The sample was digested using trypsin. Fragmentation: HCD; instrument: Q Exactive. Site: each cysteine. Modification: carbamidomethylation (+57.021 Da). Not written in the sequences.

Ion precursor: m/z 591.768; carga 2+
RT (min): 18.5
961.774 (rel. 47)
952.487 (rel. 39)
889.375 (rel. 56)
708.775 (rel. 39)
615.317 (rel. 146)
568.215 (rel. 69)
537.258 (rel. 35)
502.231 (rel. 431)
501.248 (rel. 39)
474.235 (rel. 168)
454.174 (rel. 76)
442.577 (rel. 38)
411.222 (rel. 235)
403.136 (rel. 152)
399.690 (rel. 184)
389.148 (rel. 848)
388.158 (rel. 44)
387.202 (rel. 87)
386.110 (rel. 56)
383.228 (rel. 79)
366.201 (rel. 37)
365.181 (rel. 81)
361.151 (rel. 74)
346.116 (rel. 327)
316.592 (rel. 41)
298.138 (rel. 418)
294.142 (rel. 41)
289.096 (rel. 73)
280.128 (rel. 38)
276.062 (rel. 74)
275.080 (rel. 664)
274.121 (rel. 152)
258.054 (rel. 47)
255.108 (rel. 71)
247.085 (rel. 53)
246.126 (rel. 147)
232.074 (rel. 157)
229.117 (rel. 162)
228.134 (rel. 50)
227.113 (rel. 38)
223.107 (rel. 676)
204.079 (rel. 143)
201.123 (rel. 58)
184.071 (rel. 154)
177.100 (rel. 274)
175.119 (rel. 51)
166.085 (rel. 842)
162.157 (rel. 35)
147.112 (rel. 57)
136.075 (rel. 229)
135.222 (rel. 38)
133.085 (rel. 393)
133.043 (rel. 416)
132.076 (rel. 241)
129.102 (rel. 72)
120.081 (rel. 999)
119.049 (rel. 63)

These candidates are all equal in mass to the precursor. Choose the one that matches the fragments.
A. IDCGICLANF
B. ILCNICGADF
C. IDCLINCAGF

Choice C (IDCLINCAGF). Matching the b and y ions to the spectrum gives 4 for A, 3 for B and 9 for C.

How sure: very high
Peak identities:
120.081: immonium F
389.148: b3
166.085: y1
223.107: y2
275.080: internal NC
502.231: b4
133.043: immonium C(cam)
346.116: internal NCA
474.235: a4
229.117: b2
232.074: internal CA
274.121: internal CL
403.136: internal NCAG
246.126: internal CL-28
615.317: b5
204.079: internal CA-28
387.202: internal CLI
454.174: y4
361.151: a3
276.062: internal DC
289.096: internal CAG
568.215: y5
201.123: a2
247.085: internal NC-28
228.134: internal IN
294.142: y3
501.248: internal CLIN